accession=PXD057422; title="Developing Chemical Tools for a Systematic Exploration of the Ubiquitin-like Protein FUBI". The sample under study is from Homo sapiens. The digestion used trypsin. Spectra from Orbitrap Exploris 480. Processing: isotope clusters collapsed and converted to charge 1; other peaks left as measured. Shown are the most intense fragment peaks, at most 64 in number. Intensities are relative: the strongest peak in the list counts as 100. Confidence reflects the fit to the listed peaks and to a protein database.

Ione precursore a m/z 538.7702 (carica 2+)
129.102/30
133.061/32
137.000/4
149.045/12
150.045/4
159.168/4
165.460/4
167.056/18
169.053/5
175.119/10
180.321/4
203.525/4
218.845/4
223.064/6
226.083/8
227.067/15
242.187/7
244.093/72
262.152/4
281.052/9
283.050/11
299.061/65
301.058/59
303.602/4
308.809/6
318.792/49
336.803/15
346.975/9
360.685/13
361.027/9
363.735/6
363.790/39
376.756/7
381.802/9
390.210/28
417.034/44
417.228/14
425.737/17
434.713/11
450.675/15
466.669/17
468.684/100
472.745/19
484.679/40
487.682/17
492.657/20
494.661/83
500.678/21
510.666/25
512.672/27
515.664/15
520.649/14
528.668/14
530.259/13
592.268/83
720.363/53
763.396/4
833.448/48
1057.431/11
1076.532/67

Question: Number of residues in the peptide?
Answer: Length: 9 residues.

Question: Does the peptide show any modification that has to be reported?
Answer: No, none.

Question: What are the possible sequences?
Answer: DQLKSDQSR (near certain)

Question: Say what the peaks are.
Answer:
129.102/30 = ?
133.061/32 = ?
137.000/4 = ?
149.045/12 = ?
150.045/4 = ?
159.168/4 = ?
165.460/4 = ?
167.056/18 = ?
169.053/5 = ?
175.119/10 = y1
180.321/4 = ?
203.525/4 = ?
218.845/4 = ?
223.064/6 = ?
226.083/8 = b2-H2O
227.067/15 = b2-NH3
242.187/7 = ?
244.093/72 = b2
262.152/4 = y2
281.052/9 = ?
283.050/11 = ?
299.061/65 = ?
301.058/59 = ?
303.602/4 = ?
308.809/6 = ?
318.792/49 = ?
336.803/15 = ?
346.975/9 = ?
360.685/13 = y6(2+)
361.027/9 = ?
363.735/6 = ?
363.790/39 = ?
376.756/7 = ?
381.802/9 = ?
390.210/28 = y3
417.034/44 = ?
417.228/14 = y7(2+)
425.737/17 = ?
434.713/11 = ?
450.675/15 = ?
466.669/17 = ?
468.684/100 = ?
472.745/19 = y8-NH3(2+)
484.679/40 = ?
487.682/17 = ?
492.657/20 = ?
494.661/83 = ?
500.678/21 = ?
510.666/25 = ?
512.672/27 = ?
515.664/15 = ?
520.649/14 = ?
528.668/14 = ?
530.259/13 = precursor-NH3(2+)
592.268/83 = y5
720.363/53 = y6
763.396/4 = ?
833.448/48 = y7
1057.431/11 = ?
1076.532/67 = precursor

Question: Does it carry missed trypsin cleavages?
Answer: Total missed: 1 (after K4).

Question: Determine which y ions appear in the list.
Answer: y1, y2, y3, y5, y6 and y7.